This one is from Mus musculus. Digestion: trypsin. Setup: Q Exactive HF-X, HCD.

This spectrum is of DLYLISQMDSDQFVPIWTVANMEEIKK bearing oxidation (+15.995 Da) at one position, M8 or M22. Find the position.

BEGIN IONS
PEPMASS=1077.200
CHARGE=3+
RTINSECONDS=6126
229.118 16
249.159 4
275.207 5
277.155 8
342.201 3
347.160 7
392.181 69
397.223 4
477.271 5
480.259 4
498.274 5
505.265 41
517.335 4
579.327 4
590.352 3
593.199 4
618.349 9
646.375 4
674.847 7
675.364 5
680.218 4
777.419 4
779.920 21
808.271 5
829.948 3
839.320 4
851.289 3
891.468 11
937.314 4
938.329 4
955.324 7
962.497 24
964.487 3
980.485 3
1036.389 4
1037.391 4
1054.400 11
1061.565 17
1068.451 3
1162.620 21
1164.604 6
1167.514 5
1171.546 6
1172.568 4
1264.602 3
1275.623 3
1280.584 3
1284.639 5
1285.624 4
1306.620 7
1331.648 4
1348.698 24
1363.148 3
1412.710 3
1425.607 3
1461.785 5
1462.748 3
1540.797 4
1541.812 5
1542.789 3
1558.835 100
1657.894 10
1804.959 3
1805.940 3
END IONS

Ion(s) y8 at 962.497, y11 at 1348.698 and y13 at 1558.835: match for M8, no match for M22. The modification is placed on M8, which gives DLYLISQM[+15.9949]DSDQFVPIWTVANMEEIKK.

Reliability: almost certain, 99%
Annotation:
* 229.118 = b2
* 249.159 = int(LY-CO)
* 275.207 = y2
* 277.155 = int(LY)
* 392.181 = b3
* 397.223 = int(PIW)
* 477.271 = a4
* 498.274 = int(PIWT)
* 505.265 = b4
* 517.335 = y4
* 590.352 = a5
* 618.349 = b5
* 646.375 = y5
* 674.847 = y11++
* 777.419 = y6
* 779.920 = y13++
* 891.468 = y7
* 962.497 = y8
* 980.485 = b8
* 1061.565 = y9
* 1162.620 = y10
* 1306.620 = y22++
* 1331.648 = y11-NH3
* 1348.698 = y11
* 1363.148 = y23++
* 1425.607 = b12
* 1461.785 = y12
* 1540.797 = y13-H2O
* 1541.812 = y13-NH3
* 1558.835 = y13
* 1657.894 = y14
* 1804.959 = y15